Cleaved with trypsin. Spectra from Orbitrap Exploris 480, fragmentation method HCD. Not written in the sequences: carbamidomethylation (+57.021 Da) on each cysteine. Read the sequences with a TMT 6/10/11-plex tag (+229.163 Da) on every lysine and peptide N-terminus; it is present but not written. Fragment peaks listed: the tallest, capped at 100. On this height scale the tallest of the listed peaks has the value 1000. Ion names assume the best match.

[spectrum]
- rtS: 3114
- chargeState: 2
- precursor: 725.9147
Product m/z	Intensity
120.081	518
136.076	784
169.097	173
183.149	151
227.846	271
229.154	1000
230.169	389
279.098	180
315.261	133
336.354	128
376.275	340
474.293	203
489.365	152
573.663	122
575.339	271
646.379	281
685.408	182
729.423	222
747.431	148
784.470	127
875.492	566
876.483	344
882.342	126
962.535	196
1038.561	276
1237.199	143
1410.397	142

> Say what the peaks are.
ion	m/z
y2	229.154
y8	876.483
b2	474.293
b3	575.339
b4	646.379
b5	747.431
b6	875.492
b7	1038.561
b5-H2O	729.423
int AP	169.097
Y immonium	136.076
intact tag	230.169

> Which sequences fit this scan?
1) MLTATQYIAPL [0.99]

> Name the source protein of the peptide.
Plexin domain-containing protein 2 (PLXDC2, Q6UX71), residues 192 to 202.

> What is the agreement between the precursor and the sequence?
Error +3.0 ppm vs. calculated m/z 725.9125.

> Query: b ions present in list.
b2, b3, b4, b5, b6 and b7.

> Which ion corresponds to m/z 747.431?
At m/z 747.431 the ion is b5, which denotes the first 5 residues (MLTAT), charge 1+.